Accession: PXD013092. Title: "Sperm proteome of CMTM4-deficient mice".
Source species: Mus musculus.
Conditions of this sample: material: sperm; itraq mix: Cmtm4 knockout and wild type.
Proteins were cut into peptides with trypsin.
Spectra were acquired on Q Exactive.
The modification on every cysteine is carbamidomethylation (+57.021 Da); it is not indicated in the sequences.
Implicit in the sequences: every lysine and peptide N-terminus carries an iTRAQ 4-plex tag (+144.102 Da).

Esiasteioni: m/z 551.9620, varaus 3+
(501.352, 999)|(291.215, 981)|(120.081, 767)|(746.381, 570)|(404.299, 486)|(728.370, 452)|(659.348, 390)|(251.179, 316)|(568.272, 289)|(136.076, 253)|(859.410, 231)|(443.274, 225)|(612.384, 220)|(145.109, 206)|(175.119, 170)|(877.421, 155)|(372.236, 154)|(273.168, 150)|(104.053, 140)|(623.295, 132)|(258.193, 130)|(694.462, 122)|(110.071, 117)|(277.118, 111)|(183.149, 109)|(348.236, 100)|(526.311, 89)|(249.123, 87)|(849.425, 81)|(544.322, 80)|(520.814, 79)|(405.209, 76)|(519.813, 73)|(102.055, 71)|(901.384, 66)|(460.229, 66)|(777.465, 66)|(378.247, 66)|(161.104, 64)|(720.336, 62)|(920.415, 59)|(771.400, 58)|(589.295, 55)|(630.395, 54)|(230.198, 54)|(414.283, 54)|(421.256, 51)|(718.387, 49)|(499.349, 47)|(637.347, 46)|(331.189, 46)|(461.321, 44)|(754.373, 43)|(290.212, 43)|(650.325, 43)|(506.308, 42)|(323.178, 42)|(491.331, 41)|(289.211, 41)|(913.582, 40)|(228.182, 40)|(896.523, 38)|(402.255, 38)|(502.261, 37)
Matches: {"QVATDSMFEPLK": 0.99}
Elemental formula: C68[13C]6H120N16[15N]2O22S | Monoisotopic mass: 1652.8687 Da | Precursor mass error: -2.8 ppm | Bonds covered: 11 of 11 | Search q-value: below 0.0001 | Organism: Mus musculus
Identified fragments:
(501.352, 999) = y3|(291.215, 981) = y1|(120.081, 767) = immonium F|(746.381, 570) = b6|(404.299, 486) = y2|(728.370, 452) = b6-18|(659.348, 390) = b5|(251.179, 316) = y3^2+|(568.272, 289) = n/a|(136.076, 253) = n/a|(859.410, 231) = b7-18|(443.274, 225) = b3|(612.384, 220) = y4-18|(145.109, 206) = intact tag|(175.119, 170) = n/a|(877.421, 155) = b7|(372.236, 154) = b2|(273.168, 150) = b1|(104.053, 140) = immonium M|(623.295, 132) = n/a|(258.193, 130) = n/a|(694.462, 122) = n/a|(110.071, 117) = n/a|(277.118, 111) = int(FE)|(183.149, 109) = n/a|(348.236, 100) = n/a|(526.311, 89) = b4-18|(249.123, 87) = int(FE-28)|(849.425, 81) = a7|(544.322, 80) = b4|(520.814, 79) = n/a|(405.209, 76) = n/a|(519.813, 73) = n/a|(102.055, 71) = immonium E|(901.384, 66) = n/a|(460.229, 66) = n/a|(777.465, 66) = y5|(378.247, 66) = n/a|(161.104, 64) = n/a|(720.336, 62) = n/a|(920.415, 59) = n/a|(771.400, 58) = n/a|(589.295, 55) = n/a|(630.395, 54) = y4|(230.198, 54) = n/a|(414.283, 54) = n/a|(421.256, 51) = n/a|(718.387, 49) = a6|(499.349, 47) = n/a|(637.347, 46) = n/a|(331.189, 46) = n/a|(461.321, 44) = n/a|(754.373, 43) = n/a|(290.212, 43) = n/a|(650.325, 43) = n/a|(506.308, 42) = n/a|(323.178, 42) = n/a|(491.331, 41) = n/a|(289.211, 41) = n/a|(913.582, 40) = n/a|(228.182, 40) = n/a|(896.523, 38) = n/a|(402.255, 38) = n/a|(502.261, 37) = n/a